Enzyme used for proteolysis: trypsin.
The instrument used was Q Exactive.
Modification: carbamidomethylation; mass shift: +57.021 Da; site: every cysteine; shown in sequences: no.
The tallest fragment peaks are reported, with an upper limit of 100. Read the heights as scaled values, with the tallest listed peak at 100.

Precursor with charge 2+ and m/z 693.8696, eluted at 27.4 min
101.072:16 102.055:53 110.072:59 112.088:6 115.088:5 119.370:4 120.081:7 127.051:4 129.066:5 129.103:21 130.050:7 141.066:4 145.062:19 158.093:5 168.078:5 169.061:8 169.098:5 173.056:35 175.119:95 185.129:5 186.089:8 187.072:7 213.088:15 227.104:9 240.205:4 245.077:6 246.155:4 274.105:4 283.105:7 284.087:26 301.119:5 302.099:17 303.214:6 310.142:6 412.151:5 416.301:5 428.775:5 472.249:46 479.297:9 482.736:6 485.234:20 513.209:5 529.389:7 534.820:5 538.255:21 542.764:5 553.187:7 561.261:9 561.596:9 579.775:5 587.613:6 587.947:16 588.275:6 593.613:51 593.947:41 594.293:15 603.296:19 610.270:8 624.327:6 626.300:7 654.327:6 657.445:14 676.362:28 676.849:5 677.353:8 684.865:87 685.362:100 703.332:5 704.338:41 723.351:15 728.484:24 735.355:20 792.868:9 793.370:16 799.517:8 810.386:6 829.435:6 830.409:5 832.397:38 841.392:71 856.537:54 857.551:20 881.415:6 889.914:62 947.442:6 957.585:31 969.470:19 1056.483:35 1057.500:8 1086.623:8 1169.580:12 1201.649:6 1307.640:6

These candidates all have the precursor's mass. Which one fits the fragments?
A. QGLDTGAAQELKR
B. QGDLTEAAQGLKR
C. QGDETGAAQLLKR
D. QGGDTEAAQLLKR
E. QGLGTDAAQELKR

Answer: C (QGDETGAAQLLKR).

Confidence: 99%
Peak annotations: 101.072 = a1; 102.055 = E immonium; 112.088 = R-NH3 immonium; 158.093 = a2; 168.078 = b2-H2O; 169.061 = b2-NH3; 175.119 = y1; 186.089 = b2; 283.105 = b3-H2O; 284.087 = b3-NH3; 301.119 = b3; 303.214 = y2; 412.151 = b4-H2O; 416.301 = y3; 428.775 = y8++; 479.297 = y9++; 529.389 = y4; 534.820 = y10-H2O++; 657.445 = y5; 684.865 = precursor-H2O++; 685.362 = precursor-NH3++; 728.484 = y6; 799.517 = y7; 856.537 = y8; 957.585 = y9; 1086.623 = y10; 1201.649 = y11
Apparently also in the isolation window: DGEPPDYHLSHQTMPAER [z=3] - 173.056 = b2; 302.099 = b3; 472.249 = y4; 603.296 = y5; 704.338 = y6; 832.397 = y7; 1169.580 = y10